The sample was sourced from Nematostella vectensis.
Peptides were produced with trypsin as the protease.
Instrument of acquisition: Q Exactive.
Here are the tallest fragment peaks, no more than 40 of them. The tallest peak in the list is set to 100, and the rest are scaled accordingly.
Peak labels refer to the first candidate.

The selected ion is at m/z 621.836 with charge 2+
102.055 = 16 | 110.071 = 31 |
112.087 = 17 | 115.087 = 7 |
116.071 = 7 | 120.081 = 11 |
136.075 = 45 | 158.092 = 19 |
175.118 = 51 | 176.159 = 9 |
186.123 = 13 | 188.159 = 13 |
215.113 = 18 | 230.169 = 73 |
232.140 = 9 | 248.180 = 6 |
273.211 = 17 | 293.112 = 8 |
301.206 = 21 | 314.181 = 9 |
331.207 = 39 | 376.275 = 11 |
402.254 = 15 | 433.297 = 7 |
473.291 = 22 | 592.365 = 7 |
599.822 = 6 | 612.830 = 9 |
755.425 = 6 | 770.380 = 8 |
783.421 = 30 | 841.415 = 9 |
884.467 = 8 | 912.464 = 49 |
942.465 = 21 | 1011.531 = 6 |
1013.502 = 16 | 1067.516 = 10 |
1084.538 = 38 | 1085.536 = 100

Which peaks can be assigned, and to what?
ion	m/z
imm(E)	102.055
imm(R-17)	112.087
imm(F)	120.081
imm(Y)	136.075
y1-17	158.092
y1	175.118
y2-17	215.113
intact tag	230.169
y2	232.140
a1	273.211
internal YE	293.112
b1	301.206
y3-17	314.181
y3	331.207
b2	402.254
b3	473.291
parent-18^2	612.830
a5	755.425
y6	770.380
b5	783.421
y7	841.415
a6	884.467
b6	912.464
y8	942.465
b7	1011.531

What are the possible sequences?
[+229.1629]-ATAFYEVGR [99%]

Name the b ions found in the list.
b1, b2, b3, b5, b6 and b7.

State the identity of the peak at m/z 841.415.
The peak at m/z 841.415 is the ion y7, which here means the last 7 residues (AFYEVGR), charge 1+.

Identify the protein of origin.
RNA helicase (J7GY52), residues 796 to 804 (not unique: other genes encoding it, 2).